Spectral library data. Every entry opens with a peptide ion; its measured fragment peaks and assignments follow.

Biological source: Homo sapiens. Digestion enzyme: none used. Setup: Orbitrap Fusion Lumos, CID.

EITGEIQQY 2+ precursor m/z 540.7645
151.080 (24)
151.087 (23)
175.096 (63)
178.259 (75)
182.081 (35) = y1
219.122 (11)
237.132 (14)
269.095 (7)
283.174 (12)
284.045 (11)
288.118 (9) = int. TGE
292.129 (14) = y2-H2O
310.139 (45) = y2
341.243 (25)
345.130 (8)
348.164 (8)
351.201 (33)
363.141 (11)
371.228 (10)
376.158 (8)
393.209 (22)
408.170 (11)
421.171 (33) = y3-NH3
437.236 (11)
438.197 (53) = y3
447.742 (10)
450.227 (11)
451.187 (8)
452.196 (27)
455.250 (13)
457.229 (8)
461.221 (14)
466.759 (9)
471.286 (22)
473.701 (8)
474.722 (49)
489.254 (28)
496.222 (8)
501.778 (10)
502.251 (10)
504.248 (9)
505.367 (10)
507.221 (10)
512.234 (29) = b5-H2O
522.155 (14)
522.235 (27)
523.177 (19)
523.210 (56)
523.280 (13)
523.374 (70)
551.282 (69) = y4
625.318 (27) = b6-H2O
643.330 (83) = b6
644.325 (10)
717.305 (8)
725.855 (9)
753.376 (11) = b7-H2O
771.386 (71) = b7
785.382 (16)
838.390 (11) = y7
881.431 (9) = b8-H2O
899.445 (100) = b8
932.521 (8)
949.426 (38)
Match confidence: 0.99

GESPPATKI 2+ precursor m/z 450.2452
141.065 (1)
151.084 (6)
159.076 (1) = a2
178.257 (8)
187.071 (8) = b2
238.081 (1)
241.780 (1)
260.196 (2) = y2
273.816 (1)
274.103 (11) = b3
313.696 (2) = y6²⁺
336.687 (2)
348.207 (100) = y7-H2O²⁺
356.711 (5)
357.212 (18) = y7²⁺
375.691 (2) = b8-H2O²⁺
383.892 (1)
385.850 (2)
416.205 (1)
431.755 (5)
432.234 (10)
432.862 (1)
434.083 (8)
529.333 (4) = y5
593.293 (1)
612.368 (2)
622.278 (1) = b7-H2O
626.385 (23) = y6
635.785 (1)
640.294 (2) = b7
695.408 (1) = y7-H2O
696.414 (1)
713.418 (22) = y7
768.385 (4) = b8
769.339 (1)
Match confidence: 0.99

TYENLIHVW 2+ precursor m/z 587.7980
178.253 (100)
178.263 (65)
178.269 (5)
188.071 (7)
205.098 (5) = y1
237.124 (28) = a2
237.135 (3) = int. HV
265.119 (14) = b2
304.167 (7) = y2
394.162 (6) = b3
420.275 (11)
441.225 (40) = y3
504.695 (9)
524.468 (3)
554.311 (32) = y4
558.651 (5)
564.751 (4)
565.240 (17)
567.114 (6)
569.330 (6)
569.664 (7)
569.772 (3)
572.920 (4)
596.911 (6)
600.815 (5)
601.049 (5)
603.277 (6) = b5-H2O
606.401 (3)
608.973 (5)
611.132 (4)
611.188 (3)
611.926 (3)
614.770 (6)
615.056 (5)
615.993 (4)
616.815 (5)
617.774 (6)
618.130 (5)
618.417 (5)
621.289 (16) = b5
621.411 (3)
628.295 (4)
631.357 (7)
633.878 (3)
639.908 (3)
653.594 (4)
654.322 (3)
660.794 (5)
664.338 (6)
667.396 (9) = y5
673.714 (6)
674.811 (3)
716.361 (4) = b6-H2O
717.353 (9) = b6-NH3
719.268 (5)
734.375 (16) = b6
781.258 (3)
781.438 (18) = y6
871.431 (11) = b7
880.331 (6)
892.469 (3) = y7-H2O
910.481 (69) = y7
941.362 (5)
970.505 (23) = b8
Match confidence: 0.99

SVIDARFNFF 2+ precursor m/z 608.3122
178.254 (40)
178.264 (8)
178.269 (2)
265.165 (2)
300.192 (2) = b3
309.192 (2)
313.155 (6) = y2
353.216 (3)
397.243 (2)
460.226 (2)
469.232 (2)
485.296 (1)
499.266 (1)
503.307 (3)
506.749 (3) = y8-NH3²⁺
511.776 (5)
515.263 (16) = y8²⁺
517.263 (7) = b9-NH3²⁺
525.773 (28) = b9²⁺
547.332 (3)
548.068 (2)
574.266 (3) = y4
585.314 (2)
586.194 (1)
590.032 (1)
590.796 (2)
591.360 (100)
616.391 (2)
617.417 (2)
617.839 (2)
619.303 (1)
620.919 (2)
622.658 (1)
622.717 (1)
626.882 (2)
629.282 (1)
629.499 (1)
630.078 (2)
634.056 (2)
639.296 (1)
639.771 (1)
639.834 (2)
641.917 (1)
642.360 (6) = b6
642.555 (1)
666.674 (2)
666.785 (2)
674.575 (2)
730.369 (2) = y5
789.426 (3) = b7
801.405 (4) = y6
825.363 (1)
886.446 (2) = b8-NH3
899.407 (2) = y7-NH3
903.472 (14) = b8
909.459 (2)
916.434 (11) = y7
937.452 (4)
970.415 (2)
1010.505 (2)
1012.488 (3) = y8-NH3
1029.520 (13) = y8
1033.512 (4) = b9-NH3
1050.541 (11) = b9
Match confidence: 0.99